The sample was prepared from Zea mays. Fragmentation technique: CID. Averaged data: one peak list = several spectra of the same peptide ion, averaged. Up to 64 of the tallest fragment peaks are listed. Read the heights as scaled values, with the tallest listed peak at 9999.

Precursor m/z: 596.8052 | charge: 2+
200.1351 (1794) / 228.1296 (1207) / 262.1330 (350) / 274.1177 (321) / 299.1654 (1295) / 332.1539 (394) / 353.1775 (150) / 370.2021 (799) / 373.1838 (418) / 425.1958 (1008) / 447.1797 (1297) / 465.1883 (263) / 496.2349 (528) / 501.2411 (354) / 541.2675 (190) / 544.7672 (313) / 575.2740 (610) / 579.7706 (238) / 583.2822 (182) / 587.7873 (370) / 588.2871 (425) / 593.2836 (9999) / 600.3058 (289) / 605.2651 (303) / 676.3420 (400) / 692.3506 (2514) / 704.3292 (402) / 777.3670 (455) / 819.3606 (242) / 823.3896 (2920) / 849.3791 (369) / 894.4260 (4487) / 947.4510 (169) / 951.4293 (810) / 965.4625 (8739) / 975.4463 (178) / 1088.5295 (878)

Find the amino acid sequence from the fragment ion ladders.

Given a precursor m/z of 596.8052 and a charge of 2+, the neutral mass equals 1191.596 Da.

Starting from water plus a proton (19.018), the y series reads from the C-terminus:
y2 262.1330: +243.1152 = a gap that fits D + K, or G + W, or R + S (order open)
y3 425.1958: +163.0628 = Y
y4 496.2349: +71.0391 = A
y5 593.2836: +97.0487 = P
y6 692.3506: +99.0670 = V
y7 823.3896: +131.0390 = M
y8 894.4260: +71.0364 = A
y9 965.4625: +71.0365 = A
Gap between the last y ion and the whole peptide (MH+): 227.14 = a gap that fits A + R, or L/I + N, or Q + V (order open)

b series, reading in from the N-terminus, initial value a proton (1.007):
b2 228.1296: +227.1223 = a gap that fits A + R, or L/I + N, or Q + V (order open)
b3 299.1654: +71.0358 = A
b4 370.2021: +71.0367 = A
b5 501.2411: +131.0390 = M
b6 600.3058: +99.0647 = V

Sequence with mass gaps: [227.1223]AAMVPAY[243.1152].

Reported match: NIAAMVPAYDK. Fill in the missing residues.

227.1223 = NI (calculated 227.127)
243.1152 = DK (calculated 243.122)
The whole peptide comes to 1191.596 Da, against 1191.596 measured.

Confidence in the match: near certain
Peaks accounted for: {"a2": 200.1351, "b2": 228.1296, "y2": 262.1330, "internal AAM": 274.1177, "b3": 299.1654, "internal PAY": 332.1539, "b4-NH3": 353.1775, "b4": 370.2021, "internal AAMV": 373.1838, "y3": 425.1958, "internal PAYD": 447.1797, "y4": 496.2349, "b5": 501.2411, "y5-H2O": 575.2740, "b6-NH3": 583.2822, "prec-H2O^2+": 587.7873, "prec-NH3^2+": 588.2871, "y5": 593.2836, "b6": 600.3058, "y6": 692.3506, "y7": 823.3896, "y8": 894.4260, "y9-H2O": 947.4510, "y9": 965.4625}